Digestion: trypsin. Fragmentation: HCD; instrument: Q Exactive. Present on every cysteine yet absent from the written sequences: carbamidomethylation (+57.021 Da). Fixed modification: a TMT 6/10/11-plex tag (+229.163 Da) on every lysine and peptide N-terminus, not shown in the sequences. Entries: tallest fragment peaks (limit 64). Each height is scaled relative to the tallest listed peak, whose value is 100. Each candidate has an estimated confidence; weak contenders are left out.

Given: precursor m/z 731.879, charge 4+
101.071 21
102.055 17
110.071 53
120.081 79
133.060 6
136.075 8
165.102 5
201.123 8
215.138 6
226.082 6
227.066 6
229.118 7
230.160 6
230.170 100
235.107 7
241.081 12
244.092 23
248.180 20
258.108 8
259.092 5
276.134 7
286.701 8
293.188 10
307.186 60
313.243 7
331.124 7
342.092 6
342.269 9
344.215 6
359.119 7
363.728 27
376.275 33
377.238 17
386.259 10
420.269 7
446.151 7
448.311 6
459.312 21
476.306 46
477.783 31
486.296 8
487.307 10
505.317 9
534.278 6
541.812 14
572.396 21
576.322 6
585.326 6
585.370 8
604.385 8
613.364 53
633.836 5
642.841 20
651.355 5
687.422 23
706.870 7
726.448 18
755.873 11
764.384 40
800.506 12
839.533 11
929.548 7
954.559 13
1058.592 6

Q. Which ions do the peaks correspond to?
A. {"376.275": "y(1) +K", "377.238": "b(1) +F", "476.306": "b(2) +V", "613.364": "b(3) +H", "307.186": "b(3)++", "726.448": "b(4) +L", "363.728": "b(4)++", "839.533": "b(5) +L", "420.269": "b(5)++", "954.559": "b(6) +D", "477.783": "b(6)++", "541.812": "b(7)++ +Q", "585.326": "b(8)++ +S", "642.841": "b(9)++ +D", "706.870": "b(10)++ +Q", "764.384": "b(11)++ +D", "459.312": "y(2)-CH4SO", "572.396": "y(3)-CH4SO", "687.422": "y(4)-CH4SO", "800.506": "y(5)-CH4SO", "929.548": "y(6)-CH4SO", "1058.592": "y(7)-CH4SO", "576.322": "b(8)-H2O++", "633.836": "b(9)-H2O++", "755.873": "b(11)-NH3++", "448.311": "a(2)", "585.370": "a(3)", "201.123": "int LD-CO", "229.118": "int LD", "241.081": "int EE-H2O", "244.092": "int DQ", "258.108": "int QE", "259.092": "int EE", "276.134": "int FQ", "331.124": "int DQS", "359.119": "int DQD", "446.151": "int DQSD", "101.071": "imm(Q)", "102.055": "imm(E)", "110.071": "imm(H)", "120.081": "imm(F)", "230.170": "tag ion"}

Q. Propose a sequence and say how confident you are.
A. FVHLLDQSDQDFQEELDLM[Oxidation]K (prob. 90%)

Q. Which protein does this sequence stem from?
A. Ras GTPase-activating-like protein IQGAP1 (Iqgap1, Q9JKF1), residues 872 to 891.

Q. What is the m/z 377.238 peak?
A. The annotation at m/z 377.238 is b(1), which stands for the first residue (F), charge 1+.